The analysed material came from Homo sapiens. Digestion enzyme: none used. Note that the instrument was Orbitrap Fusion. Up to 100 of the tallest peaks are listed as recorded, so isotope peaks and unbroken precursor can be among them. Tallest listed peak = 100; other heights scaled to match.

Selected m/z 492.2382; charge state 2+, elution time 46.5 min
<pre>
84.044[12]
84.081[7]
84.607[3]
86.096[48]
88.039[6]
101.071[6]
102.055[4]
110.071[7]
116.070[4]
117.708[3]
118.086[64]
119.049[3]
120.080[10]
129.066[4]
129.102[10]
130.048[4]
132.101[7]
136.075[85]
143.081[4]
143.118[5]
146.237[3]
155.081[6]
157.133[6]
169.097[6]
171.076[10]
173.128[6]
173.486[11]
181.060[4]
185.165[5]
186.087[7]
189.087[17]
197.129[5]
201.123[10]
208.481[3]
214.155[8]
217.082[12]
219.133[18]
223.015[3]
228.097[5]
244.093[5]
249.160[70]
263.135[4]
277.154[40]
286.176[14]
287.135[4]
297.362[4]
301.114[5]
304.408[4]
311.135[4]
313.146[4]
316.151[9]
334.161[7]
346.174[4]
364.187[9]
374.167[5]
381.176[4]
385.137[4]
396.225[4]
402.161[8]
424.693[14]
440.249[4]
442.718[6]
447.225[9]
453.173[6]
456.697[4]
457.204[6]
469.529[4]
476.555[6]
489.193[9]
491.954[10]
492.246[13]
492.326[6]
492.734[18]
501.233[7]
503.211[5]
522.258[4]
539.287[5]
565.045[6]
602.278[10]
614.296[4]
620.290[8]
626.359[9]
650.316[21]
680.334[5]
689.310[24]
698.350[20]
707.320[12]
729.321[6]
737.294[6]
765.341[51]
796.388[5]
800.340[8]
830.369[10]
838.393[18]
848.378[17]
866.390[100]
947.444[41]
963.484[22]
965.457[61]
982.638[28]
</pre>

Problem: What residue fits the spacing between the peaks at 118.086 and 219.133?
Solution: Peak-to-peak difference 101.047; matches threonine (T), residue mass 101.048.

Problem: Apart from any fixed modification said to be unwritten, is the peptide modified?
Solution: The answer is no.

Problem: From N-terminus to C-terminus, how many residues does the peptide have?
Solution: Residue count: 9.

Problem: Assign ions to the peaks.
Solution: 84.044 [imm(Q-NH3)] | 86.096 [imm(L/I)] | 88.039 [imm(D)] | 101.071 [imm(Q)] | 118.086 [y1] | 136.075 [imm(Y)] | 171.076 [ST-H2O internal] | 186.087 [GQ internal] | 189.087 [ST internal] | 201.123 [y2-H2O] | 217.082 [DT internal] | 219.133 [y2] | 244.093 [QD internal] | 249.160 [a2] | 277.154 [b2] | 287.135 [TGQ internal] | 301.114 [GQD internal] | 316.151 [y3-H2O] | 334.161 [y3] | 346.174 [b3-H2O] | 364.187 [b3] | 374.167 [STGQ internal] | 402.161 [TGQD internal] | 447.225 [b4-H2O] | 501.233 [y5-H2O] | 522.258 [b5] | 602.278 [y6-H2O] | 620.290 [y6] | 650.316 [b6] | 689.310 [y7-H2O] | 707.320 [y7] | 765.341 [b7] | 838.393 [a8] | 848.378 [b8-H2O] | 866.390 [b8]

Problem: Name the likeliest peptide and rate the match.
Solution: YLSTGQDTV [99%]

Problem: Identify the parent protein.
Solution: Signal transducing adapter molecule 2 (STAM2, O75886), residues 448 to 456.